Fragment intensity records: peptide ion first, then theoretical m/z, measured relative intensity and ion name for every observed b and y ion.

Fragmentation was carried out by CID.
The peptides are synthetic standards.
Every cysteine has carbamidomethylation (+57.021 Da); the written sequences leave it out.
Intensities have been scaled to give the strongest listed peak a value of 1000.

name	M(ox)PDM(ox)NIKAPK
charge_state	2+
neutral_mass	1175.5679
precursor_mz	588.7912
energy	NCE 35
peak,Ion m/z,INTENSITY,assignment
1,244.166,68,y2
2,245.095,16,b2
3,315.203,62,y3
4,360.122,45,b3
5,409.234,6,y7(2+)
6,431.694,4,b7(2+)
7,443.298,24,y4
8,466.747,137,y8(2+)
9,467.212,137,b8(2+)
10,507.158,25,b4
11,515.273,62,y9(2+)
12,515.738,62,b9(2+)
13,556.382,1000,y5
14,621.201,2,b5
15,670.425,16,y6
16,734.285,30,b6
17,817.460,65,y7
18,862.380,38,b7
19,932.487,40,y8
20,933.417,91,b8
21,1029.540,26,y9
22,1030.470,14,b9
END

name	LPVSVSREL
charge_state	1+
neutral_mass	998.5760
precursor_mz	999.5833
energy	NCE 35
peak,Ion m/z,INTENSITY,assignment
1,310.213,7,b3
2,397.245,20,b4
3,417.246,26,y3
4,496.313,56,b5
5,504.278,32,y4
6,583.345,22,b6
7,603.346,29,y5
8,690.378,96,y6
9,739.446,298,b7
10,789.446,67,y7
11,868.489,391,b8
12,886.499,1000,y8
END

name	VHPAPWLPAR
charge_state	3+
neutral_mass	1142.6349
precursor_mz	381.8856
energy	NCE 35
peak,Ion m/z,INTENSITY,assignment
1,172.108,229,y3(2+)
2,175.119,7,y1
3,203.116,1,b4(2+)
4,228.650,74,y4(2+)
5,237.135,24,b2
6,246.156,52,y2
7,251.642,8,b5(2+)
8,334.187,5,b3
9,343.209,1000,y3
10,344.682,279,b6(2+)
11,401.224,896,b7(2+)
12,405.224,13,b4
13,449.750,6,b8(2+)
14,454.261,27,y8(2+)
15,456.293,76,y4
16,485.269,14,b9(2+)
17,502.277,12,b5
18,522.791,5,y9(2+)
19,642.372,6,y5
20,688.357,190,b6
21,739.425,1,y6
22,801.441,105,b7
END

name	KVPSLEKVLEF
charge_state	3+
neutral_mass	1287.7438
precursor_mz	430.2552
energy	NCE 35
peak,Ion m/z,INTENSITY,assignment
1,163.115,1,b3(2+)
2,166.086,362,y1
3,206.631,11,b4(2+)
4,228.171,60,b2
5,263.173,16,b5(2+)
6,295.129,68,y2
7,325.223,5,b3
8,327.695,51,b6(2+)
9,382.713,25,y6(2+)
10,408.213,23,y3
11,412.255,70,b4
12,439.255,6,y7(2+)
13,441.276,39,b8(2+)
14,482.771,2,y8(2+)
15,497.818,663,b9(2+)
16,507.281,21,y4
17,525.340,56,b5
18,531.297,12,y9(2+)
19,562.340,1000,b10(2+)
20,580.832,6,y10(2+)
21,635.376,40,y5
22,654.382,51,b6
23,764.419,42,y6
24,782.477,2,b7
25,877.503,1,y7
26,881.545,1,b8
27,994.630,1,b9
END

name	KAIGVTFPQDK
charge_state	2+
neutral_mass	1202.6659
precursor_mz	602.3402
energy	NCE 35
peak,Ion m/z,INTENSITY,assignment
1,200.139,73,b2
2,235.160,2,b5(2+)
3,262.140,119,y2
4,285.684,21,b6(2+)
5,313.223,173,b3
6,317.663,1,y5(2+)
7,359.218,25,b7(2+)
8,368.187,3,y6(2+)
9,370.245,66,b4
10,390.198,26,y3
11,407.745,5,b8(2+)
12,417.721,4,y7(2+)
13,446.232,2,y8(2+)
14,469.313,559,b5
15,471.774,15,b9(2+)
16,487.251,817,y4
17,502.774,29,y9(2+)
18,529.287,13,b10(2+)
19,570.361,195,b6
20,634.320,310,y5
21,717.429,481,b7
22,735.367,944,y6
23,814.482,34,b8
24,834.436,214,y7
25,891.457,1000,y8
26,942.541,166,b9
27,1004.541,798,y9
28,1057.568,291,b10
29,1075.578,795,y10
END

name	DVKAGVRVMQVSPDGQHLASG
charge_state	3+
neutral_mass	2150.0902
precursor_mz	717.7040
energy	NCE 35
peak,Ion m/z,INTENSITY,assignment
1,215.103,11,b2
2,234.108,5,y3
3,236.132,3,b5(2+)
4,335.169,5,y7(2+)
5,343.198,32,b3
6,347.193,15,y4
7,363.716,12,b7(2+)
8,413.251,24,b8(2+)
9,414.235,98,b4
10,441.209,83,y9(2+)
11,471.256,28,b5
12,484.251,149,y5
13,534.259,60,y11(2+)
14,542.800,37,b10(2+)
15,570.325,40,b6
16,592.334,305,b11(2+)
17,598.289,51,y12(2+)
18,612.310,39,y6
19,635.850,199,b12(2+)
20,663.809,1000,y13(2+)
21,669.331,154,y7
22,684.377,51,b13(2+)
23,726.426,17,b7
24,741.890,237,b14(2+)
25,770.401,33,b15(2+)
26,784.358,35,y8
27,791.394,60,y15(2+)
28,825.494,65,b8
29,834.430,298,b16(2+)
30,840.928,50,y16(2+)
31,869.439,396,y17(2+)
32,881.411,338,y9
33,902.960,207,b17(2+)
34,904.957,721,y18(2+)
35,956.535,21,b9
36,959.502,77,b18(2+)
37,968.443,292,y10
38,969.005,292,y19(2+)
39,995.020,15,b19(2+)
40,1018.539,8,y20(2+)
41,1038.536,11,b20(2+)
42,1067.512,48,y11
43,1084.593,31,b10
44,1183.662,32,b11
45,1195.570,15,y12
46,1270.694,25,b12
47,1326.611,11,y13
48,1425.679,3,y14
49,1539.795,1,b15
50,1581.780,1,y15
51,1667.853,1,b16
END

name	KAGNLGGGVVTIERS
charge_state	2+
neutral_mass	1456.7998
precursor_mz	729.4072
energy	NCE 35
peak,Ion m/z,INTENSITY,assignment
1,257.161,11,b3
2,262.151,75,y2
3,328.180,29,b8(2+)
4,371.204,30,b4
5,391.194,76,y3
6,402.235,3,y7(2+)
7,427.248,4,b10(2+)
8,430.745,7,y8(2+)
9,459.256,1,y9(2+)
10,477.772,18,b11(2+)
11,484.288,87,b5
12,487.767,10,y10(2+)
13,504.278,55,y4
14,541.309,33,b6
15,544.309,13,y11(2+)
16,598.331,28,b7
17,601.330,7,y12(2+)
18,605.325,237,y5
19,629.841,3,y13(2+)
20,655.352,38,b8
21,665.360,58,y14(2+)
22,676.886,425,b14(2+)
23,704.394,252,y6
24,754.421,74,b9
25,803.462,38,y7
26,853.489,78,b10
27,860.484,106,y8
28,917.505,224,y9
29,954.537,52,b11
30,974.527,1000,y10
31,1067.621,51,b12
32,1087.611,215,y11
33,1196.663,71,b13
34,1201.654,57,y12
35,1258.675,223,y13
36,1329.712,158,y14
END

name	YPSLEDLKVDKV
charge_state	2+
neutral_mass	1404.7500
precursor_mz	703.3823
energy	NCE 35
peak,Ion m/z,INTENSITY,assignment
1,246.181,49,y2
2,261.123,59,b2
3,348.155,49,b3
4,351.231,1,y6(2+)
5,361.208,66,y3
6,408.745,6,y7(2+)
7,460.277,89,y4
8,461.239,47,b4
9,473.266,27,y8(2+)
10,473.748,3,b8(2+)
11,523.282,3,b9(2+)
12,529.808,23,y9(2+)
13,573.324,240,y10(2+)
14,580.795,48,b10(2+)
15,588.372,86,y5
16,590.282,88,b5
17,621.851,440,y11(2+)
18,644.843,1000,b11(2+)
19,705.309,2,b6
20,816.483,121,y7
21,818.393,47,b7
22,945.525,171,y8
23,946.488,150,b8
24,1045.556,112,b9
25,1058.609,88,y9
26,1145.641,202,y10
27,1160.583,206,b10
28,1242.694,17,y11
29,1288.678,3,b11
END

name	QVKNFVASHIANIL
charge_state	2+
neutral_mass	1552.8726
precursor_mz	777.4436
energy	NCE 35
peak,Ion m/z,INTENSITY,assignment
1,228.134,5,b2
2,245.186,15,y2
3,356.229,42,b3
4,359.229,12,y3
5,384.224,6,y7(2+)
6,394.227,2,b7(2+)
7,430.266,11,y4
8,469.277,218,y9(2+)
9,470.272,45,b4
10,506.272,17,b9(2+)
11,543.350,122,y5
12,562.814,37,b10(2+)
13,598.333,28,b11(2+)
14,617.341,93,b5
15,655.354,1000,b12(2+)
16,663.880,179,y12(2+)
17,680.409,53,y6
18,711.896,619,b13(2+)
19,713.414,73,y13(2+)
20,716.409,43,b6
21,787.446,12,b7
22,838.478,13,y8
23,874.478,5,b8
24,937.547,98,y9
25,1011.537,4,b9
26,1084.615,288,y10
27,1124.621,2,b10
28,1195.658,10,b11
29,1198.658,143,y11
30,1309.701,5,b12
31,1326.753,71,y12
32,1425.821,12,y13
END

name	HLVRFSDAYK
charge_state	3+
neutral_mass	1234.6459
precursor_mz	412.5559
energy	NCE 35
peak,Ion m/z,INTENSITY,assignment
1,126.079,1,b2(2+)
2,147.113,164,y1
3,251.150,323,b2
4,253.664,53,b4(2+)
5,292.140,15,y5(2+)
6,310.176,37,y2
7,327.198,62,b5(2+)
8,350.219,13,b3
9,370.714,25,b6(2+)
10,381.213,466,y3
11,428.227,804,b7(2+)
12,443.725,25,y7(2+)
13,463.746,1000,b8(2+)
14,493.259,902,y8(2+)
15,496.240,57,y4
16,506.320,17,b4
17,545.277,503,b9(2+)
18,549.801,634,y9(2+)
19,583.272,31,y5
20,653.388,2,b5
21,730.341,28,y6
22,740.420,14,b6
23,855.447,19,b7
24,886.442,1,y7
25,926.484,274,b8
END